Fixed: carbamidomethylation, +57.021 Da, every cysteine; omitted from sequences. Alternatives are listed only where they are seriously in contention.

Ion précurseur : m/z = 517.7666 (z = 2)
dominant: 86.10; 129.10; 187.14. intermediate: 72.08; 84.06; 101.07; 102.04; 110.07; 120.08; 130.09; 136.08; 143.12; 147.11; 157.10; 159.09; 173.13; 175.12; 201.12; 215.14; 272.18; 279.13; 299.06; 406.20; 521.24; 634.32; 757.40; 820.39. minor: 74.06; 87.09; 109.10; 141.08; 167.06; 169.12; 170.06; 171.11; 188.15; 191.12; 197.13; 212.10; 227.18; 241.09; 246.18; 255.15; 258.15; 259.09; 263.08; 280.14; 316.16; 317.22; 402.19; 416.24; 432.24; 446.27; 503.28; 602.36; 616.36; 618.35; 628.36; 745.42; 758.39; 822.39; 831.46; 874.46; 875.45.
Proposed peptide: TIWLDSSGR (prob. 99%)
Modified residues: none
Molecular formula: C45H71N13O15
Calculated mass: 1033.5193 Da
Mass error: -0.6 ppm
Explained intensity: 28%
Annotation:
a1+ 74.06
L/I immonium 86.10
W immonium 159.09
y1+ 175.12
b2-H2O+ 197.13
b2+ 215.14
y7-NH3++ 402.19
y4+ 406.20
y5+ 521.24
y6+ 634.32
y7+ 820.39

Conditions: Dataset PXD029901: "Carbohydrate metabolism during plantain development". Species: Musa AAB Group. Fruit pulp proteomes of two plantain banana cultivars were followed from bunch emergence to maturity to study starch and sugar synthesis and breakdown. Five plants per cultivar were sampled repeatedly, one fruit per plant, at successive weeks after bunch emergence (6 to 12 weeks analysed by proteomics), combined with metabolite quantification and flux modelling. Experimental condition: material: fruit pulp; extract: phenol extraction, ammonium acetate precipitation, tryptic digest. The proteins were cleaved with trypsin. The data come from Q Exactive.